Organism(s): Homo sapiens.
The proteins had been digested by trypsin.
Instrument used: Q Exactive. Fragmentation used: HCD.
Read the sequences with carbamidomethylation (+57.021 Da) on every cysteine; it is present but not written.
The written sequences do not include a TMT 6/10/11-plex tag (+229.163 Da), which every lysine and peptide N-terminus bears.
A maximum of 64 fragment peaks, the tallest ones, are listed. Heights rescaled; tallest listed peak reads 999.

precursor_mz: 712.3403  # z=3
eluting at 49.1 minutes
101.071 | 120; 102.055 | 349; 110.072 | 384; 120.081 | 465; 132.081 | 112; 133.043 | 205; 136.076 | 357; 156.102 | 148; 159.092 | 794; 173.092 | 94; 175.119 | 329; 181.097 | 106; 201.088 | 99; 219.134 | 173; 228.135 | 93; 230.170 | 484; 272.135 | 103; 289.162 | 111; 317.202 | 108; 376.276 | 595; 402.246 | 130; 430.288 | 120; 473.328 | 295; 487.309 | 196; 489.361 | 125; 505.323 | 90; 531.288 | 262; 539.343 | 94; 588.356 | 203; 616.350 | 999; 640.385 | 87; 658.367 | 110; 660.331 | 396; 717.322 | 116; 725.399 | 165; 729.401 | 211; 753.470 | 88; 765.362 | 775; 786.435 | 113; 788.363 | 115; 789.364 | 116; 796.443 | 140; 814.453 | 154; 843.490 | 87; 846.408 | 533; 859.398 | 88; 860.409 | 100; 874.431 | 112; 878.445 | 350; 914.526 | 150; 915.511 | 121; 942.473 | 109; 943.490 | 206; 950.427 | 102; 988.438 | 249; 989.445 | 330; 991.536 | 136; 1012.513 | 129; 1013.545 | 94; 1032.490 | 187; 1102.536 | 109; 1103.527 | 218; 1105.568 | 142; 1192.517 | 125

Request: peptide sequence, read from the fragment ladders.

Precursor at m/z 712.3403 and 3+, hence neutral mass 2133.999 Da.

y series, C-terminal end first, starting from the mass of water plus a proton (19.018):
y1 175.119: +156.101 = R
y2 289.162: +114.043 = N
y3 402.246: +113.084 = L/I
y4 531.288: +129.042 = E
y5 660.331: +129.043 = E
y6 846.408: +186.077 = W
y7 1032.490: +186.082 = W
y8 1192.517: +160.027 = C(+57.02)
Intact peptide (MH+) less the final y ion: 942.49 = an unassigned stretch

b-ion series, N-terminus onward, starting at 1.007 (a proton):
b1 317.202: +316.195 = S with the terminal +229.16
b2 430.288: +113.086 = L/I
b3 487.309: +57.021 = G
b4 616.350: +129.041 = E
b6 814.453: +198.103 = a gap consistent with P + T
b7 943.490: +129.037 = E
b8 1103.527: +160.037 = C(+57.02)

What the steps support is SLGE(198.103 Da)ECWWEELNR; they leave the rest open. Leu and Ile weigh the same, so both are written L.

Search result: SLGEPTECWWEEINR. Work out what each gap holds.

- PT: calculated 198.100, observed 198.103
The whole peptide comes to 2133.999 Da, against 2133.999 measured.

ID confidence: near certain, 99%
Explained peaks: Imm-E = 102.055, Imm-C(cam) = 133.043, Imm-W = 159.092, y1 = 175.119, tag ion = 230.170, y2-NH3 = 272.135, y2 = 289.162, b1 = 317.202, y3 = 402.246, b2 = 430.288, b3 = 487.309, y4 = 531.288, a4 = 588.356, b4 = 616.350, y5 = 660.331, b6-H2O = 796.443, b6 = 814.453, y6 = 846.408, b7 = 943.490, y7 = 1032.490, b8 = 1103.527, y8 = 1192.517